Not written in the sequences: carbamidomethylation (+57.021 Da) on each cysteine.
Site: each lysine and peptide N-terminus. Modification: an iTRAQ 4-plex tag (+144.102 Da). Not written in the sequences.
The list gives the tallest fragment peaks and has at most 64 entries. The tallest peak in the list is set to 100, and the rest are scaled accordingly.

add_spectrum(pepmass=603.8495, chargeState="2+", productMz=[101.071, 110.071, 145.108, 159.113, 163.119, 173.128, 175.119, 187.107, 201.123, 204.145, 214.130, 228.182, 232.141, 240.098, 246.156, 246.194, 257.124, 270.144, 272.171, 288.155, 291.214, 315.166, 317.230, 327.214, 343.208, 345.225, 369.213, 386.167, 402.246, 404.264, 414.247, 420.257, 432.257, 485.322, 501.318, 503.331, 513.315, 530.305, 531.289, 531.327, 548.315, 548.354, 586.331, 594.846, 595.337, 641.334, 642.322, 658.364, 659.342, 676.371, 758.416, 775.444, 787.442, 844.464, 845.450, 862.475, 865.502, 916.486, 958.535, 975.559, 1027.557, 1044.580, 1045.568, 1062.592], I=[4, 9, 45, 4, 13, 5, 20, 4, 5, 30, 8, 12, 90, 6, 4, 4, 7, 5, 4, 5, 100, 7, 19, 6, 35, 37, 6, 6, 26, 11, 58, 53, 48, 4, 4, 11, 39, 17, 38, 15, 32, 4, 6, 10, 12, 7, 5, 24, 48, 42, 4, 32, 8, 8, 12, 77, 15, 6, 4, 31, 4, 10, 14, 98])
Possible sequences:
- SISVQQEK	99%
Mods: only the fixed ones | Formula: C46[13C]6H91N13[15N]2O17 | Mass error: -1.2 ppm | Intensity explained: 78% | Bond coverage: 7 of 7 | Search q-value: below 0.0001 | From protein: ATP synthase peripheral stalk subunit b, mitochondrial (Atp5pb, Q9CQQ7)
Peak identities:
immonium Q	101.071
cleaved tag	145.108
SV-CO internal	159.113
IS-CO internal	173.128
SV internal	187.107
IS internal	201.123
a1	204.145
b1	232.141
QQ internal	257.124
y1	291.214
SVQ internal	315.166
a2	317.230
b2-H2O	327.214
b2	345.225
QQE internal	386.167
y2-H2O	402.246
a3	404.264
b3-H2O	414.247
y2	420.257
b3	432.257
a4	503.331
b4-H2O	513.315
y3-H2O	530.305
y3-NH3	531.289
b4	531.327
y3	548.315
p-H2O^2	594.846
p-NH3^2	595.337
y4-H2O	658.364
y4-NH3	659.342
y4	676.371
y5-NH3	758.416
y5	775.444
b6	787.442
y6-H2O	844.464
y6-NH3	845.450
y6	862.475
b7	916.486
y7-NH3	958.535
y7	975.559

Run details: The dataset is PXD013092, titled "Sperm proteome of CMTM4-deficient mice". The sample derives from Mus musculus. Sample details: material: sperm; itraq mix: Cmtm4 knockout and wild type. Peptides were produced with trypsin as the protease. Instrument: Q Exactive.